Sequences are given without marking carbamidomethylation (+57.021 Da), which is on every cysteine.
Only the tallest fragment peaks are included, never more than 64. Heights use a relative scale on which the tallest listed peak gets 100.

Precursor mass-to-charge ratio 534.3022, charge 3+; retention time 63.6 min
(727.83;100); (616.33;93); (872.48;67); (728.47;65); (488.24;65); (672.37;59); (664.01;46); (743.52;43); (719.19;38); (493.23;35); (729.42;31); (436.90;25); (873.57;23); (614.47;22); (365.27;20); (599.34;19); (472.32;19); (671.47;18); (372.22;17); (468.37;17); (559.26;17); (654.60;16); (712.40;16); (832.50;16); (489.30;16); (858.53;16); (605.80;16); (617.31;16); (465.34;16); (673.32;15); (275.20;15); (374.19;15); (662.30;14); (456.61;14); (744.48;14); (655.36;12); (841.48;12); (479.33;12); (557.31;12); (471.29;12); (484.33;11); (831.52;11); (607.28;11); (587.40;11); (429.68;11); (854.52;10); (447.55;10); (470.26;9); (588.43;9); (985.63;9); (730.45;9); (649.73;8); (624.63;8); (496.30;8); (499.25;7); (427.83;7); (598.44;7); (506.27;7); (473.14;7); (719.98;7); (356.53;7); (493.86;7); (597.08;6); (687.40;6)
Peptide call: KTELSLAELQNVQK
Confidence: high
Runners-up: none
Molecular formula: C69H121N19O24 | Precursor mass error: +1.0 ppm | Share of listed intensity explained: 72% | Backbone bonds with an ion: 10 of 13 | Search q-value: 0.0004 | Taxon: Mesomycoplasma hyopneumoniae | Measured neutral mass: 1599.885 Da | Residues the ladder does not order: K1-L4
Ion assignments: y2 = 275.20, y3 = 374.19, y4 = 488.24, y5 = 616.33, y6 = 729.42, y6 2+ = 365.27, y7 = 858.53, y7 2+ = 429.68, y8 2+ = 465.34, b4 = 472.32, b5 = 559.26, b6 = 672.37, b7 = 743.52, b7 2+ = 372.22, b8 = 872.48, b8 2+ = 436.90, b9 = 985.63, b9 2+ = 493.23, b10 2+ = 557.31, b11 2+ = 614.47, b12 2+ = 664.01, b13 2+ = 727.83, y4-H2O = 470.26, y4-NH3 = 471.29, y5-H2O = 598.44, y5-NH3 = 599.34, y6-NH3 = 712.40, y7-NH3 = 841.48, b8-H2O 2+ = 427.83, b9-H2O 2+ = 484.33, b4 iso1 = 473.14, y4 iso1 = 489.30, y5 iso1 = 617.31, b6 iso1 = 673.32, y6 iso1 = 730.45, b7 iso1 = 744.48, b8 iso1 = 873.57

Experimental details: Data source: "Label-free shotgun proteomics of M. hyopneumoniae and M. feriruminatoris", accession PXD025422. The study covers Mesomycoplasma hyopneumoniae 232 and Mycoplasma feriruminatoris. Experimental condition: strain: 232; material: cells; medium: Hayflick medium without glucose with 0.5% sodium pyruvate; time: 48 h growth. Peptides were generated by digestion with trypsin. Spectra were recorded on LTQ Orbitrap Velos using CID fragmentation. The fragment scans are low resolution (about ±0.5 m/z).